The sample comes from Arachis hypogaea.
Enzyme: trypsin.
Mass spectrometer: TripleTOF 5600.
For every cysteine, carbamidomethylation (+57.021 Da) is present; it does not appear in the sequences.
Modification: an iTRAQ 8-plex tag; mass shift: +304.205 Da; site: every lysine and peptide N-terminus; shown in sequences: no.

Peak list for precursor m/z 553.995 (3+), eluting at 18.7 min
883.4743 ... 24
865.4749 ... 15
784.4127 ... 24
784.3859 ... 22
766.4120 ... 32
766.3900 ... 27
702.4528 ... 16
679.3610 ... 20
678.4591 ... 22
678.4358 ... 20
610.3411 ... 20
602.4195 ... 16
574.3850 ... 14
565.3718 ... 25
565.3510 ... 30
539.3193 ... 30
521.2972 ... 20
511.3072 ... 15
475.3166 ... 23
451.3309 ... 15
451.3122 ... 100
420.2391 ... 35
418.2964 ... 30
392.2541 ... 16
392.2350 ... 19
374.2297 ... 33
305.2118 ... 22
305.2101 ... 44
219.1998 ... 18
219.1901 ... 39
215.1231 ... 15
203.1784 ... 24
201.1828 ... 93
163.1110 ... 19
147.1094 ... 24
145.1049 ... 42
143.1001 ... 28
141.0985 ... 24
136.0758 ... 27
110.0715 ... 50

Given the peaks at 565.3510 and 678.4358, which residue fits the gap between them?
They sit 113.0848 apart, and that matches leucine or isoleucine (L/I) (residue mass 113.0841).

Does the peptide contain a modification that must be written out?
None to report.

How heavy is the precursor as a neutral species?
1658.963 Da, the result of (m/z minus 1.00728) times 3.

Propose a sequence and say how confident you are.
{"SFASSVVINK": "99%"}

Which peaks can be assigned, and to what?
451.31 -> y(1), 305.21 -> intact tag, 766.41 -> b(5)-18, 539.32 -> b(2), 565.35 -> y(2), 883.47 -> b(6), 784.41 -> b(5), 521.30 -> b(2)-18, 610.34 -> b(3), 678.44 -> y(3), 679.36 -> b(4)-18, 392.24 -> b(1), 865.47 -> b(6)-18, 511.31 -> a(2)